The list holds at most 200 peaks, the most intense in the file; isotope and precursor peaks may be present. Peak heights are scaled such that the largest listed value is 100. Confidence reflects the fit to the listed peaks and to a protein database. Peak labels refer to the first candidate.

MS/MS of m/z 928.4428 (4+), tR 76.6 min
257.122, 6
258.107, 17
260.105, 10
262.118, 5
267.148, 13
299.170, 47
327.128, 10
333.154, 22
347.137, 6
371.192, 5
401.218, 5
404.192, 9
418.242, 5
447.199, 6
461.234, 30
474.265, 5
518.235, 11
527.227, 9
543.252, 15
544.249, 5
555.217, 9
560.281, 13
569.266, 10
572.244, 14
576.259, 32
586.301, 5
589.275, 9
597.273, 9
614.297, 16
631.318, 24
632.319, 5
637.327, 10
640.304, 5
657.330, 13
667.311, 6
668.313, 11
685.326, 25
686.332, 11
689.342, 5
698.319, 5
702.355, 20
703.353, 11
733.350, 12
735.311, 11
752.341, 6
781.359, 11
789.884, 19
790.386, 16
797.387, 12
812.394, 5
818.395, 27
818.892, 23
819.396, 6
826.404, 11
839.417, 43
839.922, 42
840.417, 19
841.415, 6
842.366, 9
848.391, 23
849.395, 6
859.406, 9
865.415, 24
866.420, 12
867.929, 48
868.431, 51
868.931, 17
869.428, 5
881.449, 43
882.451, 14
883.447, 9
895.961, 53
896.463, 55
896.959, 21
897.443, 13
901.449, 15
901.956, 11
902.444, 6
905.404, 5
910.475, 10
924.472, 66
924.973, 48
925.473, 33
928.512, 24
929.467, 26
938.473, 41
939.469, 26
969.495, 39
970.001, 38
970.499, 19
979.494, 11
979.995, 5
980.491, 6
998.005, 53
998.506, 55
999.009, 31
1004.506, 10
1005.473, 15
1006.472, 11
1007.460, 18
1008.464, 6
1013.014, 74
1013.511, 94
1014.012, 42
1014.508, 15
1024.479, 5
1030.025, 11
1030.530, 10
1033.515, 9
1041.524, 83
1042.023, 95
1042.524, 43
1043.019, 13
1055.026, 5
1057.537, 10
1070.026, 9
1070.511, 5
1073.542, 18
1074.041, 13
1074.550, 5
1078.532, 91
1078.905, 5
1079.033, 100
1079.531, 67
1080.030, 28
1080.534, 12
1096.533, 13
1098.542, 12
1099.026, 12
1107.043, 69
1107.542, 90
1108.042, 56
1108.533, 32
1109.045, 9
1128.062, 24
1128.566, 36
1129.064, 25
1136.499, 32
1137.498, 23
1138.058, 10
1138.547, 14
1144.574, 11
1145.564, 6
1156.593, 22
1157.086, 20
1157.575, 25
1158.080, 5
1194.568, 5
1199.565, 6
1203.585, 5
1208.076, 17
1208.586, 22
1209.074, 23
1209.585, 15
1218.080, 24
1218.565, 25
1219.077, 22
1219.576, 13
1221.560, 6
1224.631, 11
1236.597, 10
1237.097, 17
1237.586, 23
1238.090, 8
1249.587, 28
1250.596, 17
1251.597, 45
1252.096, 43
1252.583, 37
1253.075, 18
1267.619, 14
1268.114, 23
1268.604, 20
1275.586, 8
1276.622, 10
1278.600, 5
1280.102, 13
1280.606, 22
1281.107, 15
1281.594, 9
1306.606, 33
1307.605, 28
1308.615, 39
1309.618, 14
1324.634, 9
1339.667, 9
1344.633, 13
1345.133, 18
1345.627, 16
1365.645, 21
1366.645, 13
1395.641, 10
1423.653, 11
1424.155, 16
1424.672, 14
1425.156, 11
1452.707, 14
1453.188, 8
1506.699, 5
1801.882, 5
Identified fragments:
881.449 y7
1308.615 y11
789.884 y13++ +NR
839.417 y14++ +V
895.961 y15++ +I
969.495 y16++ +F
1013.014 y17++ +S
1078.532 y18++ +M
1128.062 y19++ +V
1208.076 y20++ +C(cam)
1251.597 y21++ +S
1344.633 y22++ +E(cam)
1423.653 y24++ +GT
299.170 b3 +INA
560.281 b5 +FN
631.318 b6 +A
702.355 b7 +A
865.415 b8 +Y
597.273 y10-H2O++
1004.506 y17-NH3++
1070.026 y18-NH3++
1199.565 y20-NH3++
543.252 b5-NH3
614.297 b6-NH3
685.326 b7-NH3
848.391 b8-NH3
905.404 b9-NH3
1005.473 b10-H2O
1237.586 parent+++
257.122 internal NAA
333.154 internal NAF
347.137 internal SC(cam)V
404.192 internal AFNA
447.199 internal NAFN
632.319 b6 M+1
686.332 b7-NH3 M+1
703.353 b7 M+1
790.386 y13++ M+1
839.922 y14++ M+1
840.417 y14++ M+2
849.395 b8-NH3 M+1
866.420 b8 M+1
882.451 y7 M+1
883.447 y7 M+2
896.463 y15++ M+1
896.959 y15++ M+2
970.001 y16++ M+1
970.499 y16++ M+2
1006.472 b10-H2O M+1
1013.511 y17++ M+1
1014.012 y17++ M+2
1014.508 y17++ M+3
1079.033 y18++ M+1
1079.531 y18++ M+2
1080.030 y18++ M+3
1128.566 y19++ M+1
1129.064 y19++ M+2
1208.586 y20++ M+1
1252.096 y21++ M+1
1309.618 y11 M+1
1345.133 y22++ M+1
1345.627 y22++ M+2
1424.155 y24++ M+1
First choice: INAFNAAYGTE(cam)SC(cam)VMSFIVNRPSNEPGFYLER
Probability: 50%
Other contenders: INAFNAAYGTESC(cam)VMSFIVNRPSNEPGFYLE(cam)R, 15%
Localization is not certain.
Precursor neutral mass: 3709.742 Da

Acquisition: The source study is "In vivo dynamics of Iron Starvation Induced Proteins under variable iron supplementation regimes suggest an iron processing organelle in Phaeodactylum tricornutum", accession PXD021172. Sample species: Phaeodactylum tricornutum. The sample: material: cells. Protease used: trypsin. Acquisition instrument: Q Exactive Plus.